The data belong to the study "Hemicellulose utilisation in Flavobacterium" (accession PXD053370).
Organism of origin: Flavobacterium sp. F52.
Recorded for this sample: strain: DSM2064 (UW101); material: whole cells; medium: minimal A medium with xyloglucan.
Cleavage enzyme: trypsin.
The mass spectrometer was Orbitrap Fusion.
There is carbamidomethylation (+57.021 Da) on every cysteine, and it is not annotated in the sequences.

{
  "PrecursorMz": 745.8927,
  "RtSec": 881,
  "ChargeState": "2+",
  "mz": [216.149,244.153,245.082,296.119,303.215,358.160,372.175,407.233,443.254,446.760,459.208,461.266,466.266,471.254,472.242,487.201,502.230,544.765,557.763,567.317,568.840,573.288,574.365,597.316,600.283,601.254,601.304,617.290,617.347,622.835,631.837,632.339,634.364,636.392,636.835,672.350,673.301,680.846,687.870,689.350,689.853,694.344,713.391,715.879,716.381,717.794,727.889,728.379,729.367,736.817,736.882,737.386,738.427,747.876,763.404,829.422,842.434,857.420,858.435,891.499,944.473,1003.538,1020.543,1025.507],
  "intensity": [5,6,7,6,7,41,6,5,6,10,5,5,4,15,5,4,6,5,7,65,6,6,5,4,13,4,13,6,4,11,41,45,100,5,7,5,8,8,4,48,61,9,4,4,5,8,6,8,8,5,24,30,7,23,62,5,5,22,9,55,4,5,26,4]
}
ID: IDELEKEPAYKR
Match confidence: almost certain
Could also be: nothing close
Modified residues: none; Elemental formula: C66H107N17O22; Error: -4.6 ppm; Bond coverage: 9 of 11; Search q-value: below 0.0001; Observed mass: 1489.771 Da
Peaks accounted for: 303.22 y2 +KR; 634.36 y5 +PAY; 763.40 y6 +E; 891.50 y7 +K; 1020.54 y8 +E; 567.32 y9(2+) +L; 631.84 y10(2+) +E; 689.35 y11(2+) +D; 358.16 b3 +IDE; 600.28 b5 +LE; 728.38 b6 +K; 857.42 b7 +E; 1025.51 b9 +PA; 622.84 y10-H2O(2+); 829.42 a7; 736.88 parent-H2O(2+); 737.39 parent-NH3(2+); 372.18 int(ELE); 487.20 int(DELE); 632.34 y10(2+)+i; 689.85 y11(2+)+i